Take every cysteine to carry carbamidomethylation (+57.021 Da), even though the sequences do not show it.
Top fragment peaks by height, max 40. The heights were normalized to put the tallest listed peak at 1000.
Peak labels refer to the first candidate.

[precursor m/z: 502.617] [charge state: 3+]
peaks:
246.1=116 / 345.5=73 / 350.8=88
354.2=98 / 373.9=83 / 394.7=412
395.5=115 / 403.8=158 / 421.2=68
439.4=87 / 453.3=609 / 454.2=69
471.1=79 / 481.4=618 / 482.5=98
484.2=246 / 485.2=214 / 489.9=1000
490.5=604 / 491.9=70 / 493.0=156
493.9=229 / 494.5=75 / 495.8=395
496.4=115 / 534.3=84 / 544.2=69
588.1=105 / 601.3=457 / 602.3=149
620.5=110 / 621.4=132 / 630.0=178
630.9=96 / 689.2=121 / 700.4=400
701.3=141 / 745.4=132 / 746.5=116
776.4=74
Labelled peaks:
b7-H2O²⁺: 345.5
y6²⁺: 350.8
b7²⁺: 354.2
b8-H2O²⁺: 394.7
b8²⁺: 403.8
b9²⁺: 453.3
y4: 544.2
y5: 601.3
y5 M+1: 602.3
b6: 620.5
y6: 700.4
y6 M+1: 701.3
Peptide candidates:
  PVPVNISVVGYYAK, very likely, 90%
Mods: none
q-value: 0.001

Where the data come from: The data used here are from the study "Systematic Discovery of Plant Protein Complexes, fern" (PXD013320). Origin (species): Ceratopteris richardii. Conditions of this sample: run type: fraction series; material: frond extract; extract: native extract, size exclusion chromatography. Proteins were cut into peptides with trypsin. MS instrument: Orbitrap Fusion. Fragment masses are of low resolution, good to about 0.5 m/z.